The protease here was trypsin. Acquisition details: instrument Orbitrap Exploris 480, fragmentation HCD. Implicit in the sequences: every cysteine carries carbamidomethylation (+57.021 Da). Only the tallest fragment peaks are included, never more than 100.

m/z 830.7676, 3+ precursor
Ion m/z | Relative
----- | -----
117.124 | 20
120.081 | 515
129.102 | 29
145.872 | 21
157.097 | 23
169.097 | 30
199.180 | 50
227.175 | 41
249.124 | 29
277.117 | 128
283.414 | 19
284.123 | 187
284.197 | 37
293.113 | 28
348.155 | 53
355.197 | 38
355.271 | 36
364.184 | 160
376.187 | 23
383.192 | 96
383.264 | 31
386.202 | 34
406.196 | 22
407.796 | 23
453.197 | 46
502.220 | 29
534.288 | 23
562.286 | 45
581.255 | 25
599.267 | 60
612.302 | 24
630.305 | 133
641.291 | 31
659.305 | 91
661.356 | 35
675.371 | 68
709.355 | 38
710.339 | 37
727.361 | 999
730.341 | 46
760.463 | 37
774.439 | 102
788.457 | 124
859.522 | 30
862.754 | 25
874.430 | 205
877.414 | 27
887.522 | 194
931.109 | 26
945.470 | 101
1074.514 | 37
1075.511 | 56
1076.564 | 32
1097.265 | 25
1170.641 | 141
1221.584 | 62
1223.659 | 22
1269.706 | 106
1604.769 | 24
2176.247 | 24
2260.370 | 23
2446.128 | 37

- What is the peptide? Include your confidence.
  * LLGVEYIVPADVFEAFPPEEQK | secure, 99%

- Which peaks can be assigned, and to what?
  630.305 y5
727.361 y6 +P
364.184 y6²⁺
874.430 y7 +F
945.470 y8 +A
1074.514 y9 +E
1221.584 y10 +F
227.175 b2 +LL
284.197 b3 +G
383.264 b4 +V
675.371 b6 +EY
788.457 b7 +I
887.522 b8 +V
1170.641 b11 +PAD
1269.706 b12 +V
129.102 y1-H2O
386.202 y3-H2O
612.302 y5-H2O
709.355 y6-H2O
710.339 y6-NH3
199.180 a2
355.271 a4
760.463 a7
859.522 a8
157.097 int. GV
169.097 int. PA
249.124 int. FE-CO
277.117 int. FE
284.123 int. PAD
293.113 int. EY
348.155 int. FEA
376.187 int. VFE
383.192 int. VPAD
406.196 int. EYI
453.197 int. PPEE
581.255 int. PPEEQ
659.305 int. PADVFE
120.081 imm F

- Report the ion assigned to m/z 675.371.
  For m/z 675.371, the assignment is b6: the first 6 residues (LLGVEY), charge 1+.

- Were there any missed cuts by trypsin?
  None were missed.

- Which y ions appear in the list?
  y5, y6, y7, y8, y9 and y10.